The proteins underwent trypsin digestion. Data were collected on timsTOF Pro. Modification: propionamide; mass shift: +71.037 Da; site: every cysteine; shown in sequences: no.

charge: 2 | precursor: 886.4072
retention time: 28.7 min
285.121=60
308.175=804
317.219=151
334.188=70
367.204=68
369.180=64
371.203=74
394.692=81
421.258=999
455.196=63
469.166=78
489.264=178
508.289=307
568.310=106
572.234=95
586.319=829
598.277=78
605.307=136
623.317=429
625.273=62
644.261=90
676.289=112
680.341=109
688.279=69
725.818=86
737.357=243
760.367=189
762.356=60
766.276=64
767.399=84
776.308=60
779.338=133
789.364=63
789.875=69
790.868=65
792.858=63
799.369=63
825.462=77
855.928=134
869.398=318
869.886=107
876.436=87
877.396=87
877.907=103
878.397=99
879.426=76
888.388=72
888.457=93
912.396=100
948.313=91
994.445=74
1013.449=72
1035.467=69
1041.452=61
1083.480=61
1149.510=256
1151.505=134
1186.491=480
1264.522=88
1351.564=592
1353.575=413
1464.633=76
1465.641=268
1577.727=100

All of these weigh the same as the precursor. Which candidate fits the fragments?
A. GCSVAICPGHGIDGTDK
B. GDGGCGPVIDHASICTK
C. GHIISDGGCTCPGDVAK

(C)
Matched b and y ions: 0 for A, 0 for B and 20 for C.

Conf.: confident
Fragment ions: 308.175 b3 | 317.219 y3 | 369.180 b8^2 | 421.258 b4 | 489.264 y5 | 508.289 b5 | 568.310 y6-H2O | 586.319 y6 | 605.307 b6-H2O | 623.317 b6 | 676.289 y13^2 | 680.341 b7 | 737.357 b8 | 760.367 y7 | 789.364 y15^2 | 877.396 precursor-H2O^2 | 877.907 precursor-NH3^2 | 994.445 b10-H2O | 1035.467 y9 | 1149.510 y11 | 1186.491 b11 | 1264.522 y12 | 1351.564 y13 | 1464.633 y14 | 1577.727 y15